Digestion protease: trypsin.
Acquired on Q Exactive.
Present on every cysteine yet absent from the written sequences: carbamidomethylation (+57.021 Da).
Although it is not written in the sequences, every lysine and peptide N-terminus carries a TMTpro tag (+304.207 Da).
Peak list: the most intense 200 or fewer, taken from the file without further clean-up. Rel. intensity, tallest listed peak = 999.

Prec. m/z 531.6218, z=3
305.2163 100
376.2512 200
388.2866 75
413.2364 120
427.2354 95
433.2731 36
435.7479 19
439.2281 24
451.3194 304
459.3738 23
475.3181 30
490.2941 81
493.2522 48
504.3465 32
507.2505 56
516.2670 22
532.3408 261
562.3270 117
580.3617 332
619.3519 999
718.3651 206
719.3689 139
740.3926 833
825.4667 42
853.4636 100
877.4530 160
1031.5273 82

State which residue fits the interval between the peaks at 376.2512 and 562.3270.
It works out to 186.0758, which fits tryptophan (W) (residue mass 186.0793).

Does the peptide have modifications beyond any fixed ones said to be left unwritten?
No reportable modification.

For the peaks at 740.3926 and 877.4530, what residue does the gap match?
The peaks are 137.0604 apart, matching histidine (H) with residue mass 137.0589.

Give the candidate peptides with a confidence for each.
  AWGPHCEK	0.99

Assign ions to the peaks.
  619.3519 b3+
  740.3926 y3+
  580.3617 y2+
  451.3194 y1+
  376.2512 b1+
  877.4530 y4+
  562.3270 b2+
  853.4636 b5+
  305.2163 cleaved tag
  427.2354 b5++
  1031.5273 y6+
  507.2505 b6++
  825.4667 a5+
  439.2281 y4++
  516.2670 y6++

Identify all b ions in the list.
b1, b2, b3, b5 and b6.

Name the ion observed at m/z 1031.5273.
m/z 1031.5273 is due to y6+, that is, the last 6 residues (GPHCEK), charge 1+.

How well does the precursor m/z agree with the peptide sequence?
Computed m/z 531.6215, giving +0.6 ppm error.